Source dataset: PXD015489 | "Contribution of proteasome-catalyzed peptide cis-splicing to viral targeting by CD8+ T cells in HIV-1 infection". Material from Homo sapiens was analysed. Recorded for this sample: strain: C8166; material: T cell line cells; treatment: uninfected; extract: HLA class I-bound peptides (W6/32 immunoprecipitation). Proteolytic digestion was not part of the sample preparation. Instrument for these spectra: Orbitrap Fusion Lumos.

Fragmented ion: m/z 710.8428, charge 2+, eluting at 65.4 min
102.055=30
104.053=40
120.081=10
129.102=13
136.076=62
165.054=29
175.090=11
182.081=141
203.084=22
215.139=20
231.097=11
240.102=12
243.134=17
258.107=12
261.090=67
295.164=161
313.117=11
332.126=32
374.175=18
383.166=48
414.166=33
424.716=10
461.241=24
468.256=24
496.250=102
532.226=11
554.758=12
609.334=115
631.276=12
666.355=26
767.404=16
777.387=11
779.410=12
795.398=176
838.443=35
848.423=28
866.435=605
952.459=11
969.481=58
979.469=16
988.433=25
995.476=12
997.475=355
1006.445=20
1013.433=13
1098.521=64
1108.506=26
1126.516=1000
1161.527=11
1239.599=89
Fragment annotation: {"y1": 182.08, "y2": 295.16, "b4": 383.17, "b5": 496.25, "b6": 609.33, "b7": 666.36, "b8": 795.40, "b9": 866.44, "b10": 997.48, "b11": 1126.52, "b12": 1239.60, "b8-H2O": 777.39, "b9-H2O": 848.42, "b9-H2O++": 424.72, "b10-H2O": 979.47, "b11-H2O": 1108.51, "b11-H2O++": 554.76, "a5": 468.26, "a8": 767.40, "a9": 838.44, "a10": 969.48, "a11": 1098.52, "internal AM-CO": 175.09, "internal AM": 203.08, "internal EL-CO": 215.14, "internal EL": 243.13, "internal GEA": 258.11, "internal ME": 261.09, "internal EAM": 332.13, "internal MEL": 374.18, "imm. E": 102.06, "imm. M": 104.05, "imm. Y": 136.08}
Putative IDs:
1. SSAHILGEAMELY (prob. 0.99)
Modified residues: none
Chemical formula: C62H97N15O21S
Monoisotopic mass: 1419.6704 Da
Mass error: +0.4 ppm
Organism: Homo sapiens
Residues whose order the peaks leave open: S1-H4